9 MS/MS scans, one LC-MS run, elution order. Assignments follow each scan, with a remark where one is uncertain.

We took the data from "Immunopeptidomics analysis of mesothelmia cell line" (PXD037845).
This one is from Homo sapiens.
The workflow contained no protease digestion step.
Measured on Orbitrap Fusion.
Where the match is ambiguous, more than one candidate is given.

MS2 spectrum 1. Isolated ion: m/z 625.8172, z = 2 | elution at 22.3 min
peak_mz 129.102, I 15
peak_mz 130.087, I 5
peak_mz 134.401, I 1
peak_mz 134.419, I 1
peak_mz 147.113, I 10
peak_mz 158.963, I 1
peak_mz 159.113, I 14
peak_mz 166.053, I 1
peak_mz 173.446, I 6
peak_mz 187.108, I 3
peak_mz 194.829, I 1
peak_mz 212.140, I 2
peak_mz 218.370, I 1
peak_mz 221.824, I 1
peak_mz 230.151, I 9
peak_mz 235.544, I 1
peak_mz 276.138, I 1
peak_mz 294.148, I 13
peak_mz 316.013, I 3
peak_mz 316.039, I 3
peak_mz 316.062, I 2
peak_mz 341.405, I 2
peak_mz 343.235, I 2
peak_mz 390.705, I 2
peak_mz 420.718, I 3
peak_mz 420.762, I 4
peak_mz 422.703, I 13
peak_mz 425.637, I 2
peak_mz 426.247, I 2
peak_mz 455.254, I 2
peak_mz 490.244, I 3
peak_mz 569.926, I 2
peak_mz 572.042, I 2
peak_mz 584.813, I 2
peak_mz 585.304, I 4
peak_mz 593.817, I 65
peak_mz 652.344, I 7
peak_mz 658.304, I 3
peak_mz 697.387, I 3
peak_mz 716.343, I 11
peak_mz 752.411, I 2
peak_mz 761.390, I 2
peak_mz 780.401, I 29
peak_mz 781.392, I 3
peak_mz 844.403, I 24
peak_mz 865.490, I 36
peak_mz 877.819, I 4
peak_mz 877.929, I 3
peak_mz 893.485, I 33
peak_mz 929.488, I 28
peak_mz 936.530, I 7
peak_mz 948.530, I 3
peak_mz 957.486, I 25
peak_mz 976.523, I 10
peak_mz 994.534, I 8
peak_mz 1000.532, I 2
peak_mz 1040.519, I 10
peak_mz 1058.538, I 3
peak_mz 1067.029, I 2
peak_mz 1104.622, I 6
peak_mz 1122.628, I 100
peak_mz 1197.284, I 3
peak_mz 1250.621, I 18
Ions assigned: no ion series assigned
Best candidate: unidentified

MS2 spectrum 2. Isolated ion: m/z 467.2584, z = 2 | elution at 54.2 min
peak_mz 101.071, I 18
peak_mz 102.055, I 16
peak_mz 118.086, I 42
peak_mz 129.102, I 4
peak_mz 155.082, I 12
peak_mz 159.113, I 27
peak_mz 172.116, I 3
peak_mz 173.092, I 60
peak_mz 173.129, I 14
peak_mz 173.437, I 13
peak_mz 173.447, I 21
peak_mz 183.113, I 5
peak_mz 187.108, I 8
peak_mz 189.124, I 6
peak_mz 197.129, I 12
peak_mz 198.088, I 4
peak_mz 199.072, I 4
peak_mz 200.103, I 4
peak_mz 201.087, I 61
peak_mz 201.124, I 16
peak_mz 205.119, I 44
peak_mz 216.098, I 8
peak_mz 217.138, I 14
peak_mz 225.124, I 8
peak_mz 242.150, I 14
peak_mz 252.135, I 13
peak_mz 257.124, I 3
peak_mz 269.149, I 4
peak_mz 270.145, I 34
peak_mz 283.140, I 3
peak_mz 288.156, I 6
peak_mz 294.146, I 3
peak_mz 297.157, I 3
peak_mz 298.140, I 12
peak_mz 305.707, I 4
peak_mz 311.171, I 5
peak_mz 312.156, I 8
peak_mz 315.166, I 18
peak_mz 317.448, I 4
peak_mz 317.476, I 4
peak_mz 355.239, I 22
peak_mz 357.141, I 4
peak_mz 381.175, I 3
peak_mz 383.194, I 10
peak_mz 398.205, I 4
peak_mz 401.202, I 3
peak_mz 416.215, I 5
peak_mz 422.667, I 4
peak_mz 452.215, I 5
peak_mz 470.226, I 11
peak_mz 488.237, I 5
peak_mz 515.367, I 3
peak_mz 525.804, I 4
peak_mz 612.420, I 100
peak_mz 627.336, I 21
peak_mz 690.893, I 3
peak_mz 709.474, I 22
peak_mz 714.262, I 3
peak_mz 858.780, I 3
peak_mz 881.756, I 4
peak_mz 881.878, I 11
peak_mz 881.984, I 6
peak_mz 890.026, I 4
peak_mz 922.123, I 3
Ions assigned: no ion series assigned
Best candidate: no peptide assigned

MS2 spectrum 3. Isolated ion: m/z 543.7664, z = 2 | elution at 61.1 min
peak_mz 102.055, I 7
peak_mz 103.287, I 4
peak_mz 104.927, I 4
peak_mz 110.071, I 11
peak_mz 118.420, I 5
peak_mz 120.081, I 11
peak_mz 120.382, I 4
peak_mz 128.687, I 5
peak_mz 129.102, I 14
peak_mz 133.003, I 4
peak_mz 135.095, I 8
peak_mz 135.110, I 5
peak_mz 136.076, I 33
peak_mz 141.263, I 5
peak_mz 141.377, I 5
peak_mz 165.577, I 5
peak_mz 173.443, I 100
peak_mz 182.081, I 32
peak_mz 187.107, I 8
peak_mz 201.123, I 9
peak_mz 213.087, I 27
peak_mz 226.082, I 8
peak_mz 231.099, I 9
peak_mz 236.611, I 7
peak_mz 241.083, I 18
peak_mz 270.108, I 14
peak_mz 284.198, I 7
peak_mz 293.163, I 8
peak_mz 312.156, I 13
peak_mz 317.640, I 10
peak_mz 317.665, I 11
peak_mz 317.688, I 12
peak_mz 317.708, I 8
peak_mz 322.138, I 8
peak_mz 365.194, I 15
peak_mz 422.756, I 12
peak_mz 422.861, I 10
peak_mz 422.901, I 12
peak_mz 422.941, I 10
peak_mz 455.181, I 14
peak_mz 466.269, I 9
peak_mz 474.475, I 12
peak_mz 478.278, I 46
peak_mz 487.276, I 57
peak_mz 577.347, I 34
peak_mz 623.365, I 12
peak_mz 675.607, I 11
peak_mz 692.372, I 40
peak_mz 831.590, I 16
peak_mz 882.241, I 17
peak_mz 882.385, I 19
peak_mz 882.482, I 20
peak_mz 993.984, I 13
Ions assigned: no ion series assigned
Best candidate: unknown

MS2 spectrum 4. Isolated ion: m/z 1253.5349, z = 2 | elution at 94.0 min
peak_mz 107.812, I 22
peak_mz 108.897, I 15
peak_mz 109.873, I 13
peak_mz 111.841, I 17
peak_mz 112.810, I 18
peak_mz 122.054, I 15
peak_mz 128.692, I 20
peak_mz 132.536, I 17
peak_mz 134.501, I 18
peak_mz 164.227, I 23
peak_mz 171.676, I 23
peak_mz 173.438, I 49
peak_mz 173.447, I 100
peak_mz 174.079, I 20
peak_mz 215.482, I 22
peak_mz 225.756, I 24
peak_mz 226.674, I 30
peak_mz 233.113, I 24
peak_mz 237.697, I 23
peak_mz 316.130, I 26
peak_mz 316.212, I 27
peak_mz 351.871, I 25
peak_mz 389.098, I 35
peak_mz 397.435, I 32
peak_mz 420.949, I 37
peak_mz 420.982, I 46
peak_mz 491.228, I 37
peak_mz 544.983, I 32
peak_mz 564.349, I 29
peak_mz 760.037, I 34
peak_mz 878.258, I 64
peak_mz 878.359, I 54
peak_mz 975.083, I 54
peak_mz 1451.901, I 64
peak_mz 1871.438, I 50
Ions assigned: no ion series assigned
Best candidate: unknown

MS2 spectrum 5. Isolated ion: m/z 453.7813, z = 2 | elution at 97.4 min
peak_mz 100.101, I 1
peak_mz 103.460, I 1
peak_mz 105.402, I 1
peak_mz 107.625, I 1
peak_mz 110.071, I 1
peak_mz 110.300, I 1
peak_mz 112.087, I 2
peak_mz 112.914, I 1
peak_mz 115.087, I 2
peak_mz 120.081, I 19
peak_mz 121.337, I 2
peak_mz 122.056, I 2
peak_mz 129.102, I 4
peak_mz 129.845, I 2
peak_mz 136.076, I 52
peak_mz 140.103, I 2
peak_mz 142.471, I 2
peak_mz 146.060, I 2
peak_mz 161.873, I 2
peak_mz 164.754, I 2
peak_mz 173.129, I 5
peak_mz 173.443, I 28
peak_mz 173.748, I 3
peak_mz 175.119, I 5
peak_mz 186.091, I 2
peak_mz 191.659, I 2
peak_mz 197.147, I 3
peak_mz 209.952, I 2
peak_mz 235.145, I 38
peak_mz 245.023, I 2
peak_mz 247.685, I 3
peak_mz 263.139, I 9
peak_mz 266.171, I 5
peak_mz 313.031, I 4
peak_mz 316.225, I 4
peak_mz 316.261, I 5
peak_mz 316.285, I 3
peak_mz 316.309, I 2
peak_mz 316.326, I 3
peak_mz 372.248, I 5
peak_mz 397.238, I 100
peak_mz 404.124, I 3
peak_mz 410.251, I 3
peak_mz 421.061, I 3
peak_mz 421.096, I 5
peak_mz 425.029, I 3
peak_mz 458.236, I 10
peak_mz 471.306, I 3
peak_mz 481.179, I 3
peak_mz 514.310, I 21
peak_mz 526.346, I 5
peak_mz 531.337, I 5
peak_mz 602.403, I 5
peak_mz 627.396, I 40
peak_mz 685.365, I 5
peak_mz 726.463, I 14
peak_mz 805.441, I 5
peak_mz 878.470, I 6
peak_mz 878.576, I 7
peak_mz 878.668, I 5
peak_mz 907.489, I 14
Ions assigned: no ion series assigned
Best candidate: unidentified

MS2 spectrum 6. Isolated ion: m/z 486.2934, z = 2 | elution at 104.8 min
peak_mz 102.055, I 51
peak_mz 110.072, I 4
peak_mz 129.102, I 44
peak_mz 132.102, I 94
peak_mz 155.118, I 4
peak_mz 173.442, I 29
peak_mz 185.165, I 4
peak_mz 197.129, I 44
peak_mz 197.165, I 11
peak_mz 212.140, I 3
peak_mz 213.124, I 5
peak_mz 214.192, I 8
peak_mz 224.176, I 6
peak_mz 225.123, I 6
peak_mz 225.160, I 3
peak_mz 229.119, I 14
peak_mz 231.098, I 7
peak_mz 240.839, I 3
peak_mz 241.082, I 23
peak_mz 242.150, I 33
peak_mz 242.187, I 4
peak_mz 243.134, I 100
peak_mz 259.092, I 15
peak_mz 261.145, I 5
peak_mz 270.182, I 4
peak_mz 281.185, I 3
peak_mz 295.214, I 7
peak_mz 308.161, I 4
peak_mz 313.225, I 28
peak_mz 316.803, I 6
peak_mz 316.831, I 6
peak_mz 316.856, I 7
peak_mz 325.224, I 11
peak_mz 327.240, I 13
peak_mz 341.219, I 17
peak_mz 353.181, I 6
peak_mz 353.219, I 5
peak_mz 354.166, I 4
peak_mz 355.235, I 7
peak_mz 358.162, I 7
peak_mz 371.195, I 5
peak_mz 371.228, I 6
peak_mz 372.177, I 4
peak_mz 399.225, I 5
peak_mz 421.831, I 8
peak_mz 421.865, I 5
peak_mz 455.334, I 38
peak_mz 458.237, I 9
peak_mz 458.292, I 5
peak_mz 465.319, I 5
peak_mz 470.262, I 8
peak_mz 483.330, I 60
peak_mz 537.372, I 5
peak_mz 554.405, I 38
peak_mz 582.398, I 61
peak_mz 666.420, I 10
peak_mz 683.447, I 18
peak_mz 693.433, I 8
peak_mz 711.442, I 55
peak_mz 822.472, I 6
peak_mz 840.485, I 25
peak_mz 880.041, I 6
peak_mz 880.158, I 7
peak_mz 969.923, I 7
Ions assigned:
m/z 102.06: imm(E)
m/z 132.10: y1
m/z 214.19: a2
m/z 224.18: b2-18
m/z 225.16: b2-17
m/z 229.12: int. VE
m/z 231.10: int. EE-28
m/z 241.08: int. EE-18
m/z 242.15: int. LAG
m/z 242.19: b2
m/z 243.13: y2-18
m/z 259.09: int. EE
m/z 261.15: y2
m/z 270.18: int. GLV
m/z 295.21: b3-18
m/z 313.23: b3
m/z 341.22: int. AGLV
m/z 353.22: b4-17
m/z 355.24: int. LAGL
m/z 358.16: int. VEE
m/z 372.18: y3-18
m/z 399.23: int. GLVE
m/z 455.33: a5
m/z 465.32: b5-18
m/z 483.33: b5
m/z 554.41: a6
m/z 582.40: b6
m/z 683.45: a7
m/z 693.43: b7-18
m/z 711.44: b7
m/z 822.47: b8-18
m/z 840.49: b8
Best candidate: KLAGLVEEL
P(correct): 98%
Explained intensity: 72%
Species: Homo sapiens

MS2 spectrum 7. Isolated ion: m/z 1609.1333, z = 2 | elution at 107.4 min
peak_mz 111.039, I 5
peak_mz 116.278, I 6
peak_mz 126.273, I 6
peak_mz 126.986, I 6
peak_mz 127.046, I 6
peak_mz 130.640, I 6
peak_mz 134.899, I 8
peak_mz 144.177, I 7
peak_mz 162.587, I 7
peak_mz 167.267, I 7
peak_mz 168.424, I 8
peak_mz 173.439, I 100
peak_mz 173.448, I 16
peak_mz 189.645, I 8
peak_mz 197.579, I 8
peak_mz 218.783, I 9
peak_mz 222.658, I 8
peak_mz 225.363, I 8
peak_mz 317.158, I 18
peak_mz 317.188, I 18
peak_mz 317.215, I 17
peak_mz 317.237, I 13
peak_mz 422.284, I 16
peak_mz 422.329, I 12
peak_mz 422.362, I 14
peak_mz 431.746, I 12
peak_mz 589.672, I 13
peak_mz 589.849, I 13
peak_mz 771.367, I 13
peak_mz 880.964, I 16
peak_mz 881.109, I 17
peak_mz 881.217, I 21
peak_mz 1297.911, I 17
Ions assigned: no ion series assigned
Best candidate: none found

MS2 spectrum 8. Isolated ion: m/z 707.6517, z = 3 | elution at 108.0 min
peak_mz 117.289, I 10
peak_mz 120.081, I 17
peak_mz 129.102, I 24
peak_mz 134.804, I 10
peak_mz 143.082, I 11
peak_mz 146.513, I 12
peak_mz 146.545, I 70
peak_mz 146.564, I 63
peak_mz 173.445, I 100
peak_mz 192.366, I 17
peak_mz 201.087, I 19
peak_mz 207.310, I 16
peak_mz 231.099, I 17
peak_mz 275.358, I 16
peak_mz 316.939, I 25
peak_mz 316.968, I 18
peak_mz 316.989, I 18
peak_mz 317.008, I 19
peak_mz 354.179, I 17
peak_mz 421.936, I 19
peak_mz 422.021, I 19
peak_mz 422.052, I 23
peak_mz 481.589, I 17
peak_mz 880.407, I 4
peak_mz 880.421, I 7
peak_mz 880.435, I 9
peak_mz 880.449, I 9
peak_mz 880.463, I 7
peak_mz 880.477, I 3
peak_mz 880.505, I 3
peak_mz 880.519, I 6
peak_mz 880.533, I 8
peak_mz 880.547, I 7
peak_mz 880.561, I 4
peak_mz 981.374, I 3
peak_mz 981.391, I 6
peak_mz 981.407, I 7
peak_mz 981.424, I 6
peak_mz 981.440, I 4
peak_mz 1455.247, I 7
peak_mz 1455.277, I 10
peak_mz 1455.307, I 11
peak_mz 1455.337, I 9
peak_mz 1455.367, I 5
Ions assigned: no ion series assigned
Best candidate: unassigned

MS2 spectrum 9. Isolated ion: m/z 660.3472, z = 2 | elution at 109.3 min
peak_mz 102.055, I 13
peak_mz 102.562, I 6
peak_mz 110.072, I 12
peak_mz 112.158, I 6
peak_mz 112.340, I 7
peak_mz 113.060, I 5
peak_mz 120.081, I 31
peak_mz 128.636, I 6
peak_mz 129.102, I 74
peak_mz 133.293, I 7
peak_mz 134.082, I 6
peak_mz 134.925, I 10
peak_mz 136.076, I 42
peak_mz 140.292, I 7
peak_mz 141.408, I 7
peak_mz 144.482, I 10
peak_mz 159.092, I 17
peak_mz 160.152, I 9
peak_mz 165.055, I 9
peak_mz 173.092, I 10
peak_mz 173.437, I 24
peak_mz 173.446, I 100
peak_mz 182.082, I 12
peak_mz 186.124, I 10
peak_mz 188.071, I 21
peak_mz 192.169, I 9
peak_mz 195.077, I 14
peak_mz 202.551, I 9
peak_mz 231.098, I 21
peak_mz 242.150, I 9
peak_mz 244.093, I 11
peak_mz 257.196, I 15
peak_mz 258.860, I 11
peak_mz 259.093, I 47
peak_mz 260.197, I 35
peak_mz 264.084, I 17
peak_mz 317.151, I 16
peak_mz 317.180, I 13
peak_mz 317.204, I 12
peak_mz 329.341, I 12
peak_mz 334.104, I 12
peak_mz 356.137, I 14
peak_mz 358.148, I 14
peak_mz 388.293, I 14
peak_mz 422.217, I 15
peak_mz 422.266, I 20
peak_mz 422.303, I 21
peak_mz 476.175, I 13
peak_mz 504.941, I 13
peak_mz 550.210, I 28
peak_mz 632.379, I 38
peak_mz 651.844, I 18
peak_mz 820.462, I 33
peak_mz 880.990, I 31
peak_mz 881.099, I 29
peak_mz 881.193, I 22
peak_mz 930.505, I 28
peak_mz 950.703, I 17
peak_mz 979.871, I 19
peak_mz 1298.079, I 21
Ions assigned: no ion series assigned
Best candidate: unassigned